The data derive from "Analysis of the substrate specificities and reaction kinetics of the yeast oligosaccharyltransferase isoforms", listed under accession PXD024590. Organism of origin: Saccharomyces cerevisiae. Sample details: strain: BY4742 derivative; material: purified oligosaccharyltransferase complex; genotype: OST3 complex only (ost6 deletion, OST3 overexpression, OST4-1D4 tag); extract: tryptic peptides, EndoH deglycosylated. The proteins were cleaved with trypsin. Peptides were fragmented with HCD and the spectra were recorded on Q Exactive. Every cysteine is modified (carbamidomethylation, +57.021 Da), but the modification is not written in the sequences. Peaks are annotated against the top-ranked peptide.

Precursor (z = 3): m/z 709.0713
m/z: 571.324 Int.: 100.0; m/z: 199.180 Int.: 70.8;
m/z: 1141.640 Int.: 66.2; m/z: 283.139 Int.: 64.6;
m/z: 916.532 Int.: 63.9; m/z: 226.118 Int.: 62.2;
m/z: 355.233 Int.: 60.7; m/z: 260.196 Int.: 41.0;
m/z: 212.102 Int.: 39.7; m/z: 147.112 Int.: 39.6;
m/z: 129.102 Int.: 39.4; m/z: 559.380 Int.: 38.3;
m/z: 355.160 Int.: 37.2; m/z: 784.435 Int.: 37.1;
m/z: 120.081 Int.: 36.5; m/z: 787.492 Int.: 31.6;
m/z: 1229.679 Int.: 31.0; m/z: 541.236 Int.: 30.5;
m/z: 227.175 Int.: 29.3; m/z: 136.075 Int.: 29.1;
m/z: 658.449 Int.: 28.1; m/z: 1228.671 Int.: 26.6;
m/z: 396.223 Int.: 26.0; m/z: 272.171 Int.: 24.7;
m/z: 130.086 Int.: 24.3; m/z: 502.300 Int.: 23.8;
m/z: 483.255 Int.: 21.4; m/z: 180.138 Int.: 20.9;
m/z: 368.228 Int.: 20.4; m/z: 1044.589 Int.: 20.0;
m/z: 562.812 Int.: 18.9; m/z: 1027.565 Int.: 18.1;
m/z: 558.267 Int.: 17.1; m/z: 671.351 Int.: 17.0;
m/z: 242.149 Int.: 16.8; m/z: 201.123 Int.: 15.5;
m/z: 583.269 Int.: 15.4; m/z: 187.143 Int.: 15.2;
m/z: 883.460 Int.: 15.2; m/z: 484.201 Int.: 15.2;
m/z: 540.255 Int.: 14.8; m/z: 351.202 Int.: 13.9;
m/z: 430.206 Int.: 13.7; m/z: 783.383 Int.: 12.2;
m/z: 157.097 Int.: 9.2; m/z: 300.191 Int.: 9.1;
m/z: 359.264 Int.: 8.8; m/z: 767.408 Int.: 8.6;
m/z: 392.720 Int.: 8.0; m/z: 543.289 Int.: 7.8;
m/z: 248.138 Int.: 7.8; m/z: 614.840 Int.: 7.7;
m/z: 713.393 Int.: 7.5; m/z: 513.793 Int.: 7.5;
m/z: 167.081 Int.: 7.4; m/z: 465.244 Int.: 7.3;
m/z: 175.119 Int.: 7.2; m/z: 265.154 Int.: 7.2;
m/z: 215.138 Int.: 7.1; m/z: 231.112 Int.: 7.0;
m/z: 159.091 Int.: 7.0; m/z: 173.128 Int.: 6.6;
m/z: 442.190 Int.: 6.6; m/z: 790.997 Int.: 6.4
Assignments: 147.112 -> y1 +K, 260.196 -> y2 +I, 359.264 -> y3 +V, 180.138 -> y3²⁺, 559.380 -> y5 +SL, 658.449 -> y6 +V, 787.492 -> y7 +E, 916.532 -> y8 +E, 1044.589 -> y9 +Q, 1141.640 -> y10 +P, 571.324 -> y10²⁺, 1228.671 -> y11 +S, 614.840 -> y11²⁺, 227.175 -> b2 +II, 355.233 -> b3 +Q, 502.300 -> b4 +F, 713.393 -> b6 +PN, 784.435 -> b7 +A, 129.102 -> y1-H2O, 130.086 -> y1-NH3, 1027.565 -> y9-NH3, 513.793 -> y9-H2O²⁺, 562.812 -> y10-NH3²⁺, 767.408 -> b7-NH3, 199.180 -> a2, 173.128 -> IS-CO internal, 201.123 -> IS internal, 212.102 -> PN internal, 226.118 -> PQ internal, 242.149 -> IQ internal, 283.139 -> PNA internal, 300.191 -> VSL internal, 355.160 -> PQE internal, 396.223 -> PNAI internal, 430.206 -> FPNA internal, 442.190 -> SPQE internal, 483.255 -> PNAIS internal, 484.201 -> PQEE internal, 583.269 -> PQEEV internal, 120.081 -> immonium F, 1229.679 -> y11 iso1
First choice: IIQFPNAISPQEEVSLVIK
Estimated confidence: 99%
Error: +4.2 ppm
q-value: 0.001
Protein's organism: Saccharomyces cerevisiae
Peptide ends: one end was not made by the enzyme
Stretches of unproven order: P5-N6, S15-L16